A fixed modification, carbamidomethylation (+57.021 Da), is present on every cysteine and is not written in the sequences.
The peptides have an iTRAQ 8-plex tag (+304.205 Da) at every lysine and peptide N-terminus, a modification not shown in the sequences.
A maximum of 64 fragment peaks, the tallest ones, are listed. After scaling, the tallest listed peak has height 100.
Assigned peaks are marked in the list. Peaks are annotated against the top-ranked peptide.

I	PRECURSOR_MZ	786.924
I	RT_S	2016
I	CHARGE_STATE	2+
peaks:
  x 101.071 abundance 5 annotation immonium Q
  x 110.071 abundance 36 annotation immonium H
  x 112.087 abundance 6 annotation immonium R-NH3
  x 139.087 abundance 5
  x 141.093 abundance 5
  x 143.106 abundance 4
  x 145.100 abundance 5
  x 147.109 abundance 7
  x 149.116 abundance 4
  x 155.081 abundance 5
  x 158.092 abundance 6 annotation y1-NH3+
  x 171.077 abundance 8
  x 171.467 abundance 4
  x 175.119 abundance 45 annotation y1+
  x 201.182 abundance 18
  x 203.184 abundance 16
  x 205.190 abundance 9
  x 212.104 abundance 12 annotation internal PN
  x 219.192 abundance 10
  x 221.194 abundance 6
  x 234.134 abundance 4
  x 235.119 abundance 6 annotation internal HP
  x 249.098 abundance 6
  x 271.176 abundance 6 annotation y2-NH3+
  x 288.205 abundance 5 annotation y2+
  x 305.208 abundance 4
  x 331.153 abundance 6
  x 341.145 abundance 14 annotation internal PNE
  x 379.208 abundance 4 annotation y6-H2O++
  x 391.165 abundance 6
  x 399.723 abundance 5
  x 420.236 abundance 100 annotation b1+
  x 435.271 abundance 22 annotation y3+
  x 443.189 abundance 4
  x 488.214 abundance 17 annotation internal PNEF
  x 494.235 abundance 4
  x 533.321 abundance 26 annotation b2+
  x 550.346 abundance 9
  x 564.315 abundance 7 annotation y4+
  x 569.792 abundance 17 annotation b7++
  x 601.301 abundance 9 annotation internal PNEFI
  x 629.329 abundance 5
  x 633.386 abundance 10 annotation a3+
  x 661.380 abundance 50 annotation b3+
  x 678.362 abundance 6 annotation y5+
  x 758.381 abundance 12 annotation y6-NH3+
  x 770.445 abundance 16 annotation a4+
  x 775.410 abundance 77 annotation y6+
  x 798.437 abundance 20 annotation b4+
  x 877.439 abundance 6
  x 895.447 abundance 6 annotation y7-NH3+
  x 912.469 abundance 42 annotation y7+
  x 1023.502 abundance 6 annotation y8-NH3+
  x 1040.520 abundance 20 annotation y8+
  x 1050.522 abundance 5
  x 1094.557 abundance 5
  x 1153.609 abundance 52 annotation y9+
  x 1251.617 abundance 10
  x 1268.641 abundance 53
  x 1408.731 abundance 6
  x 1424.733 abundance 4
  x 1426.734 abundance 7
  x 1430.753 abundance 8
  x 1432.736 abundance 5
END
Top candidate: DLQHPNEFIR
How sure: firm
Calculated monoisotopic mass: 1571.8363 Da
Bond coverage: 9 of 9
Measured neutral mass: 1571.833 Da

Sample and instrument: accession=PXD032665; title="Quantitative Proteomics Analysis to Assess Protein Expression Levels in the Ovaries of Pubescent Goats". Sample origin: Capra hircus. Conditions of this sample: strain: Anhui white goat; material: ovary; itraq mix: prepubertal and pubertal ovaries. Proteins were subjected to digestion with trypsin. Acquisition was done on Q Exactive HF.